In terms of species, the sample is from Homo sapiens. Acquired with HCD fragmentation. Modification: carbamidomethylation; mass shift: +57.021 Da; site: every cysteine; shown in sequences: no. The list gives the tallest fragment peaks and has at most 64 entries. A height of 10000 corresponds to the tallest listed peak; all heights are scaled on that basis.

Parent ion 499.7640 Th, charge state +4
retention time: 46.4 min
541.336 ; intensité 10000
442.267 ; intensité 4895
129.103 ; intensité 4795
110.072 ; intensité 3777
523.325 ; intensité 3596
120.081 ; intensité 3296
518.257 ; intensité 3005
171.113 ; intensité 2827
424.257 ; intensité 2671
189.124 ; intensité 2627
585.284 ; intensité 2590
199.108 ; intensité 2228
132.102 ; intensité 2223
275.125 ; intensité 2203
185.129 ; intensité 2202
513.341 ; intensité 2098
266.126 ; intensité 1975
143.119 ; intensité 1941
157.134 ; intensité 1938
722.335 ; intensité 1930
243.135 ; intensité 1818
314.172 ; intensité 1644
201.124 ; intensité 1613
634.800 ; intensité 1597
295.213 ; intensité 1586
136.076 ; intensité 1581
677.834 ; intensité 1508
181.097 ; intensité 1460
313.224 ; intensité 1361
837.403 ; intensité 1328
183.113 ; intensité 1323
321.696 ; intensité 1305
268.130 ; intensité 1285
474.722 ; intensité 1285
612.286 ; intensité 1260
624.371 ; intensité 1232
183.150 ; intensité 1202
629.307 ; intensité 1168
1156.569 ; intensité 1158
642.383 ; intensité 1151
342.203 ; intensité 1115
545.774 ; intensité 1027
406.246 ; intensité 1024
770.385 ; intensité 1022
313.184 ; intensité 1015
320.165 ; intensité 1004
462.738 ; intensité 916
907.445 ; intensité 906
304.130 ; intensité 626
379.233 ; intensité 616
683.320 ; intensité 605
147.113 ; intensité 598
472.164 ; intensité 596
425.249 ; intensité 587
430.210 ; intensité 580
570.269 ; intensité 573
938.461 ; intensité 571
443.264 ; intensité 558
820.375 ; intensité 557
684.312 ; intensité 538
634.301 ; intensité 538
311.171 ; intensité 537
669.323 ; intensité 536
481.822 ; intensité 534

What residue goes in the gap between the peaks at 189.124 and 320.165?
Spacing 131.041 -> methionine (M), residue mass 131.040.

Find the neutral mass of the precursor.
Result 1995.027 Da; calc: (m/z − 1.00728) × 4.

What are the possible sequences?
KALEVTPTSSFLHHQMGL
Confidence: confident, 99%
Other contenders: -

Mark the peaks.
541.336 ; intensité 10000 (b5)
442.267 ; intensité 4895 (b4)
129.103 ; intensité 4795 (none)
110.072 ; intensité 3777 (H immonium)
523.325 ; intensité 3596 (b5-H2O)
120.081 ; intensité 3296 (F immonium)
518.257 ; intensité 3005 (none)
171.113 ; intensité 2827 (y2-H2O)
424.257 ; intensité 2671 (b4-H2O)
189.124 ; intensité 2627 (y2)
585.284 ; intensité 2590 (y5)
199.108 ; intensité 2228 (internal TP)
132.102 ; intensité 2223 (y1)
275.125 ; intensité 2203 (internal HH)
185.129 ; intensité 2202 (internal AL)
513.341 ; intensité 2098 (a5)
266.126 ; intensité 1975 (internal HQ)
143.119 ; intensité 1941 (none)
157.134 ; intensité 1938 (internal AL-CO)
722.335 ; intensité 1930 (none)
243.135 ; intensité 1818 (internal LE)
314.172 ; intensité 1644 (internal ALE)
201.124 ; intensité 1613 (internal VT)
634.800 ; intensité 1597 (none)
295.213 ; intensité 1586 (b3-H2O)
136.076 ; intensité 1581 (none)
677.834 ; intensité 1508 (y12++)
181.097 ; intensité 1460 (internal TP-H2O)
313.224 ; intensité 1361 (b3)
837.403 ; intensité 1328 (none)
183.113 ; intensité 1323 (b2-NH3)
321.696 ; intensité 1305 (b6++)
268.130 ; intensité 1285 (none)
474.722 ; intensité 1285 (none)
612.286 ; intensité 1260 (none)
624.371 ; intensité 1232 (b6-H2O)
183.150 ; intensité 1202 (none)
629.307 ; intensité 1168 (y11++)
1156.569 ; intensité 1158 (y10)
642.383 ; intensité 1151 (b6)
342.203 ; intensité 1115 (internal LEV)
545.774 ; intensité 1027 (none)
406.246 ; intensité 1024 (none)
770.385 ; intensité 1022 (none)
313.184 ; intensité 1015 (b6-NH3++)
320.165 ; intensité 1004 (y3)
462.738 ; intensité 916 (none)
907.445 ; intensité 906 (none)
304.130 ; intensité 626 (none)
379.233 ; intensité 616 (none)
683.320 ; intensité 605 (none)
147.113 ; intensité 598 (none)
472.164 ; intensité 596 (none)
425.249 ; intensité 587 (none)
430.210 ; intensité 580 (y4-H2O)
570.269 ; intensité 573 (y10-NH3++)
938.461 ; intensité 571 (none)
443.264 ; intensité 558 (none)
820.375 ; intensité 557 (none)
684.312 ; intensité 538 (none)
634.301 ; intensité 538 (none)
311.171 ; intensité 537 (none)
669.323 ; intensité 536 (y12-NH3++)
481.822 ; intensité 534 (none)